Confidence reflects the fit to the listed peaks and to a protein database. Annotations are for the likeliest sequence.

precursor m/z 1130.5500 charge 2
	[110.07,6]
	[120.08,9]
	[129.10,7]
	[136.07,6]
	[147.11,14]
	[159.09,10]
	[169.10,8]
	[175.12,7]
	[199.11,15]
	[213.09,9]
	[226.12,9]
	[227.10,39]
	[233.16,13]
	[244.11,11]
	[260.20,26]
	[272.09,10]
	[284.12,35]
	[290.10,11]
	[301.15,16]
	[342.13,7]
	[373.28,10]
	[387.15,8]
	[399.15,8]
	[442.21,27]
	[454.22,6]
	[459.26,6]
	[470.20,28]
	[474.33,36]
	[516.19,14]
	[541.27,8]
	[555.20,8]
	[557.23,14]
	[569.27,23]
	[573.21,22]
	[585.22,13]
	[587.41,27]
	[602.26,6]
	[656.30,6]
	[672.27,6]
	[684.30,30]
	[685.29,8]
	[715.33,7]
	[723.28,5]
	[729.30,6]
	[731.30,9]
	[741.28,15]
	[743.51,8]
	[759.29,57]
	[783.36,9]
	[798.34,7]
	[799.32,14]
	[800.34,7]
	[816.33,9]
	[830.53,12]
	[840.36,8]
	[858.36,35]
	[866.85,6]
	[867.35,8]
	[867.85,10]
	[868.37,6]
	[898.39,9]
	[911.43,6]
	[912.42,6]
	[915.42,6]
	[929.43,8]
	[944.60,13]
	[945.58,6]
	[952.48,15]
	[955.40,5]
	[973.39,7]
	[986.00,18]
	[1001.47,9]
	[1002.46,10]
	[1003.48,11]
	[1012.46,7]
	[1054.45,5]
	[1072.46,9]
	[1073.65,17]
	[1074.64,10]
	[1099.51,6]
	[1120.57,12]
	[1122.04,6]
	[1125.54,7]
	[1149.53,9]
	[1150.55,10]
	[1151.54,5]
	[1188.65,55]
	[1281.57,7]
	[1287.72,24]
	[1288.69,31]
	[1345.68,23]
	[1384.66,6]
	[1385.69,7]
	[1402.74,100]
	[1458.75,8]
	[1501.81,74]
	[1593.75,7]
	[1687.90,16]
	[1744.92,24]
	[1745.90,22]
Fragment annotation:
147.11	y1 +K
260.20	y2 +L
373.28	y3 +I
474.33	y4 +T
587.41	y5 +I
830.53	y8 +SGV
1188.65	y11 +DEN
1287.72	y12 +V
1402.74	y13 +D
1501.81	y14 +V
1687.90	y15 +W
1744.92	y16 +G
986.00	y18++ +PE
290.10	b3 +SSD
387.15	b4 +P
516.19	b5 +E
573.21	b6 +G
759.29	b7 +W
858.36	b8 +V
973.39	b9 +D
1072.46	b10 +V
129.10	y1-H2O
272.09	b3-H2O
555.20	b6-H2O
741.28	b7-H2O
840.36	b8-H2O
1054.45	b10-H2O
731.30	a7
1122.04	precursor-NH3++
199.11	int. PE-CO
213.09	int. DP
227.10	int. PE
244.11	int. GW
284.12	int. PEG
342.13	int. DPE
399.15	int. DPEG
470.20	int. PEGW
569.27	int. PEGWV
684.30	int. PEGWVD
159.09	Imm-W
What it could be:
1) SSDPEGWVDVDENSGVITILK [very high]
Modifications: none
Molecular formula: C98H154N24O37
Theoretical neutral mass: 2259.0907 Da
Error: -2.3 ppm
Backbone bonds with an ion: 14 of 20
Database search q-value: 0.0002
Protein match: Desmocollin 2 (DSC2, A0A3Q1M6K2)
Residues: 506-526
Observed mass: 2259.085 Da
Residues whose order the peaks leave open: S1-D3, D11-N13, S14-V16

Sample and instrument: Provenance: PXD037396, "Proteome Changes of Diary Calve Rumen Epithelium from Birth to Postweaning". This sample is of Bos taurus origin. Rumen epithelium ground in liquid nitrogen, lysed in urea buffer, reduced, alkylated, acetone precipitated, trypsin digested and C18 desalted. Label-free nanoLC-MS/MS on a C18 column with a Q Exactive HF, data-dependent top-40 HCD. Conditions of this sample: strain: Holstein; material: rumen epithelium. Peptides were generated by digestion with trypsin. The fragmentation method was HCD, and the measurements were made on Q Exactive HF.